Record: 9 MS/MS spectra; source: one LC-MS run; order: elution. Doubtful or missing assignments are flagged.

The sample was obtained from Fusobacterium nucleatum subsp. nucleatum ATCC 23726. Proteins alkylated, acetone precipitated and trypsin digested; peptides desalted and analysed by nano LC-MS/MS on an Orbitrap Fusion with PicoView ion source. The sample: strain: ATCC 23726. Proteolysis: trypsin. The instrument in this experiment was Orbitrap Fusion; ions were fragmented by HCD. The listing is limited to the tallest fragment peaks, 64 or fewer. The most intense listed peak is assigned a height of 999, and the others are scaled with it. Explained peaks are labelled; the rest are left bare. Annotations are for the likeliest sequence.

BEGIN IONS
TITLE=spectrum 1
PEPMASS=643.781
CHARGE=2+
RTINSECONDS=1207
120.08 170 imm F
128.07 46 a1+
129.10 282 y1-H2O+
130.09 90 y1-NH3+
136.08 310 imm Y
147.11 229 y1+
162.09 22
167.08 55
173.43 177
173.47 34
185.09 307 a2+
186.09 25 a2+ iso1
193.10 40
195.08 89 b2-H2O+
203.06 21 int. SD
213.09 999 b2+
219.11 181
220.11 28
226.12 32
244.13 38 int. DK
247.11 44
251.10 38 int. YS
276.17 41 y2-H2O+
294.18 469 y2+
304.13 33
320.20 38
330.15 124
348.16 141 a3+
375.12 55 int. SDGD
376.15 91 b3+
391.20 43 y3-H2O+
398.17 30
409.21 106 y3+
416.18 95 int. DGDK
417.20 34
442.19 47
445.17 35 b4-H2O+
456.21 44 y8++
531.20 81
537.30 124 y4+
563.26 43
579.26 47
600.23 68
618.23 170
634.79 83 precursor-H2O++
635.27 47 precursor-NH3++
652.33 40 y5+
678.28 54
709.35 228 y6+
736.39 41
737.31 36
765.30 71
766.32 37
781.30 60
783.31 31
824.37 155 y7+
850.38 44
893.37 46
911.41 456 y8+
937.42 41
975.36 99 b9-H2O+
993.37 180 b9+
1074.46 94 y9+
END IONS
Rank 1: (+26)-EGYSDGDKDFK, probability 80%; else something else, probability 20%

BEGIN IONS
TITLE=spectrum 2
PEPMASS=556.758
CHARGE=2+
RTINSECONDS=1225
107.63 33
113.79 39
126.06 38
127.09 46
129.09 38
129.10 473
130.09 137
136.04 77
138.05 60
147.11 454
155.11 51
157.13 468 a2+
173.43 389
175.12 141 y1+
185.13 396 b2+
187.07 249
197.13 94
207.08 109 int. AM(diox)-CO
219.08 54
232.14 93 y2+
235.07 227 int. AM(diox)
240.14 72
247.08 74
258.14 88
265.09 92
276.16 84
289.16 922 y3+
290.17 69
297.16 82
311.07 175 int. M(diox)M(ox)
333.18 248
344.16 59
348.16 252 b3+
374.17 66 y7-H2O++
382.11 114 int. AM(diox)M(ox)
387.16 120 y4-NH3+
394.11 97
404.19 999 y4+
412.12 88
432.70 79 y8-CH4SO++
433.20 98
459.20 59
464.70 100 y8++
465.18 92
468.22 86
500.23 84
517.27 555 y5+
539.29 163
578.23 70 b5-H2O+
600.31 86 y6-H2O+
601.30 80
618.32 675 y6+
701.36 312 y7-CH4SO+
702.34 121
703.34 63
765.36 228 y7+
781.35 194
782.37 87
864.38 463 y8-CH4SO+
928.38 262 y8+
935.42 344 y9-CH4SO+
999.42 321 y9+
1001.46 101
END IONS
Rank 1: IAM(diox)M(ox)TLDGGR, probability 90%

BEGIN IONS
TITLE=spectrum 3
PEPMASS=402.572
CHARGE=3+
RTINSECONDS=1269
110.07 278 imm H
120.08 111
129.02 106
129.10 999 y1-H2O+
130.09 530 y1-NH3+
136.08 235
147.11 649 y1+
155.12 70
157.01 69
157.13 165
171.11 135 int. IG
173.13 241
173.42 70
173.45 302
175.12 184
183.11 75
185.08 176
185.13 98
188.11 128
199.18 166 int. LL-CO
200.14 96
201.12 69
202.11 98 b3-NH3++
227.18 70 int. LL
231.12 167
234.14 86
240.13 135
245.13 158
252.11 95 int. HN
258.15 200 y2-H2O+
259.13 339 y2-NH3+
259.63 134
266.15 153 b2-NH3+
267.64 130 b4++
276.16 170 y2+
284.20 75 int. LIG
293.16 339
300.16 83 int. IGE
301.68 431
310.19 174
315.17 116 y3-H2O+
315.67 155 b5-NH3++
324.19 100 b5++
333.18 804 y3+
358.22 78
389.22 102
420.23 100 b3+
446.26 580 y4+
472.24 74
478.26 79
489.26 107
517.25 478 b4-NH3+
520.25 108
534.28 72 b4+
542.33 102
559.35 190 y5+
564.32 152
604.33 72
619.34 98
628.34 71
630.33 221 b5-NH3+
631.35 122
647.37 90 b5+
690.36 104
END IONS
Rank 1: (+26)-QKHNLLIGEK, probability 75%; else something else, probability 25%

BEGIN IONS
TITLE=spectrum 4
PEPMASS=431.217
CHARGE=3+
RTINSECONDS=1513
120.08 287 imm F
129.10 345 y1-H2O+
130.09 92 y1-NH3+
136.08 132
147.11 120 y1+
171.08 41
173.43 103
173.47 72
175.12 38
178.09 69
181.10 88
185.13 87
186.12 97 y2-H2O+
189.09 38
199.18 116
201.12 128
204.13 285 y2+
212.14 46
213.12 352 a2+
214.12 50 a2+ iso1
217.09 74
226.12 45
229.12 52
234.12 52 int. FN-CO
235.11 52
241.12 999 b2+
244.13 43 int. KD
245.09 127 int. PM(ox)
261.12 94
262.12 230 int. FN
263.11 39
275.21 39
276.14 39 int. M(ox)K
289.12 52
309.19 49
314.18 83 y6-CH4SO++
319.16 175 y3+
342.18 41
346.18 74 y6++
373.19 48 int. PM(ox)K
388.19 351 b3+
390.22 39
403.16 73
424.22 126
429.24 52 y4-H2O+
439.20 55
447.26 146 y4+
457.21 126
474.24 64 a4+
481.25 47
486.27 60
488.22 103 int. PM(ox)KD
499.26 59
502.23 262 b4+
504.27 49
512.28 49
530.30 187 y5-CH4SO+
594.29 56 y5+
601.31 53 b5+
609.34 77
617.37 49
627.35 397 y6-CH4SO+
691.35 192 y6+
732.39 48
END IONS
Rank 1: (+26)-VDFNVPM(ox)KDGK, probability 90%

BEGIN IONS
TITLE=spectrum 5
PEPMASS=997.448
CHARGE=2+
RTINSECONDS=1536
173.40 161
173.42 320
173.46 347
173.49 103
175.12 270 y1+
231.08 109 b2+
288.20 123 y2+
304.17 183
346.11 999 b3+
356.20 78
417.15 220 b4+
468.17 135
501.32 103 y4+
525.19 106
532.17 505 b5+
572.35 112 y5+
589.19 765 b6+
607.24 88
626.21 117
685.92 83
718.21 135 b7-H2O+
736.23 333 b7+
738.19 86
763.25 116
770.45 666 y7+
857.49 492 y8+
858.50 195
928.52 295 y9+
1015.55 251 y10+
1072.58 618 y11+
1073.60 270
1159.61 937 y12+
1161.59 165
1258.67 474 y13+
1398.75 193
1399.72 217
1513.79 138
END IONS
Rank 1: (ac)-MGDADGM(ox)VSGSASPTANVLR, probability 90%

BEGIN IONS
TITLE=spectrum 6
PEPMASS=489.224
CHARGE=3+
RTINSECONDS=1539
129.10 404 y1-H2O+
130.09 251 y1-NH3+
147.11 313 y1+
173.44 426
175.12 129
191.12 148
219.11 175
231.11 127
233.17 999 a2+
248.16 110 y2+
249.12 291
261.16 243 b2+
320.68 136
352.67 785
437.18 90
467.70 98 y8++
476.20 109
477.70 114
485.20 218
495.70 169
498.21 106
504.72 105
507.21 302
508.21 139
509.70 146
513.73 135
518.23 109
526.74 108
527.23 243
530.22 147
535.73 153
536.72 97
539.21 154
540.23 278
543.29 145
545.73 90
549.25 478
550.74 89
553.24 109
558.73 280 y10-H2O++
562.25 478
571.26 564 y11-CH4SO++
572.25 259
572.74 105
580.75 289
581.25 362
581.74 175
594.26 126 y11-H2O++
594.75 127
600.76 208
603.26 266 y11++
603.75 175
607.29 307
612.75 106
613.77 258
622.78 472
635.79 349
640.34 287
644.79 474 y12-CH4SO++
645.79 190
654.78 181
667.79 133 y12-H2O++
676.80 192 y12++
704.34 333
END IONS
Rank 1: LFAAETAM(ox)EVTTK and a calcium ion in place of two protons (+37.947 Da), position not fixed by the fragments, probability 35%; else something else, probability 65%

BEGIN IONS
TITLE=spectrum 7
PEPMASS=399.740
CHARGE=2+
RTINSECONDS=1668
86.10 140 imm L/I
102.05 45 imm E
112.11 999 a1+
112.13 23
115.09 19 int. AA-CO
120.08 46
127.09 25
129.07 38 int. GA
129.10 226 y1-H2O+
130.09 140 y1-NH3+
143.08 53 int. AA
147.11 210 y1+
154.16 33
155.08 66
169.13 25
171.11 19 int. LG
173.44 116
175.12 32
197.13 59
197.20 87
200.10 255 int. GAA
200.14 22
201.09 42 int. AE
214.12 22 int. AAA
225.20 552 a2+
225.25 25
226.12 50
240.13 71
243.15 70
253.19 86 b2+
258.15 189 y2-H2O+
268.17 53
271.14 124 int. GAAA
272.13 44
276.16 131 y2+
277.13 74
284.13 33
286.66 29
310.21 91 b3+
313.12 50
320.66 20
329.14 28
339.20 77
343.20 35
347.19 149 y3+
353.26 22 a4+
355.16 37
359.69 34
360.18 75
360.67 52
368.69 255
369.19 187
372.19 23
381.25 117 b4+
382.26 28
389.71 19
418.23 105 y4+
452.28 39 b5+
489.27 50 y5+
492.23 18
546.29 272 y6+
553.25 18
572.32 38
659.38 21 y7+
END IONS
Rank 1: (+26)-ILGAAAEK, probability 90%

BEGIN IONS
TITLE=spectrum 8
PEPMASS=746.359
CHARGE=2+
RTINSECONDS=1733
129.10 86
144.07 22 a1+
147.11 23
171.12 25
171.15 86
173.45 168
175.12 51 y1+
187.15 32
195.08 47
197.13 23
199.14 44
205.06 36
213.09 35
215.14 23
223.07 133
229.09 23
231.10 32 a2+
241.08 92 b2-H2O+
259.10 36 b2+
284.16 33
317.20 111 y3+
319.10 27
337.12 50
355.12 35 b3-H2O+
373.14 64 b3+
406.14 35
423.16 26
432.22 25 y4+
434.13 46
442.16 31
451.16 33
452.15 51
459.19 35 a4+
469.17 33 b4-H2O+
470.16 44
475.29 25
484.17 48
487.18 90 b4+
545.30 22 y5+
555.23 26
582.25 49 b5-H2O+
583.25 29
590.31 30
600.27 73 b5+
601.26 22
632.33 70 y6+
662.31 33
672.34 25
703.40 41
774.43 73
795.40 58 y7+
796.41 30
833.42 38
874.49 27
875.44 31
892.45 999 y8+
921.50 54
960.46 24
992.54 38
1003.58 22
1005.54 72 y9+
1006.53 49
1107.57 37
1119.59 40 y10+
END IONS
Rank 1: (ac)-ESNNLPYSLDAAR, probability 75%; else something else, probability 25%

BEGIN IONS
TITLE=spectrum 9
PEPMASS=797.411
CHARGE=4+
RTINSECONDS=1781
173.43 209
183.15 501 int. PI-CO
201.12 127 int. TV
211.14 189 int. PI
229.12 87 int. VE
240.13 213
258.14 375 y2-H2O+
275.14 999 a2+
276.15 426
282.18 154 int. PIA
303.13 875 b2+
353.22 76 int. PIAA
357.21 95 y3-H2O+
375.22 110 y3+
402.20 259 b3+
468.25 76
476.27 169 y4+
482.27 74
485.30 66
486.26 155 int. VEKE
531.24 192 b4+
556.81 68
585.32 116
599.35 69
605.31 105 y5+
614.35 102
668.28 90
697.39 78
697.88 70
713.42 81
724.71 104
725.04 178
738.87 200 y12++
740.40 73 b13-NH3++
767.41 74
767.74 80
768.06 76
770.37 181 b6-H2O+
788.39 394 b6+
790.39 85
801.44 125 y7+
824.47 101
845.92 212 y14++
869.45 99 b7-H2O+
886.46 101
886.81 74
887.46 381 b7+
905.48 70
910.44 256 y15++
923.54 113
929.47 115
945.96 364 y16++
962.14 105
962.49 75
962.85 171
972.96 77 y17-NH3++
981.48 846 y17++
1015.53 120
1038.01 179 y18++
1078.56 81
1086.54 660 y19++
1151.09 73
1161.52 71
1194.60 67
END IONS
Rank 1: (+26)-EFVEKEVKPIAAEVDENERFPVETVEK, probability 90%